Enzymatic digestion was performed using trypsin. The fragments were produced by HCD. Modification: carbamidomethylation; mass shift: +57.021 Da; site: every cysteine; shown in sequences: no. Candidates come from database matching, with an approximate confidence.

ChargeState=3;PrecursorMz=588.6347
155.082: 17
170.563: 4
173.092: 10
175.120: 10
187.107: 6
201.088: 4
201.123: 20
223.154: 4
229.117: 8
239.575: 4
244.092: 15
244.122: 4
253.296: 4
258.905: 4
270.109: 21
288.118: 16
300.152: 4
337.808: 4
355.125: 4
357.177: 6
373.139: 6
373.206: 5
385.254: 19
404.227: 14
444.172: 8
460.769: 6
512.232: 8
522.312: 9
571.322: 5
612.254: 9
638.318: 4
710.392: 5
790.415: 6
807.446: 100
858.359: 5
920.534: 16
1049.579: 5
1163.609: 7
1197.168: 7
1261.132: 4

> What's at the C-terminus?
R, that is, arginine.

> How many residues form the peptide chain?
A total of 16 residues.

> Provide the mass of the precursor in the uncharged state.
First m/z − 1.00728, then × 3: 1762.882 Da.

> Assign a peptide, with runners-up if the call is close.
1. ATDIAENELPSTHPIR (99%)

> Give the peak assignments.
mz,ion
175.120,y1
385.254,y3
522.312,y4
710.392,y6
807.446,y7
404.227,y7 2+
920.534,y8
460.769,y8 2+
1049.579,y9
1163.609,y10
173.092,b2
288.118,b3
790.415,y7-NH3
638.318,y11-NH3 2+
155.082,b2-H2O
270.109,b3-H2O
201.088,int(AE)
201.123,int(DI-CO)
229.117,int(DI)
244.092,int(EN)
357.177,int(NEL)
444.172,int(AENE)

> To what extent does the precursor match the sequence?
Calculated m/z 588.6356 implies an error of -1.5 ppm.

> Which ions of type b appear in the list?
b2 and b3.

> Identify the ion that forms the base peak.
m/z: 807.446 | Ion: y7 | Description: the last 7 residues (PSTHPIR), charge 1+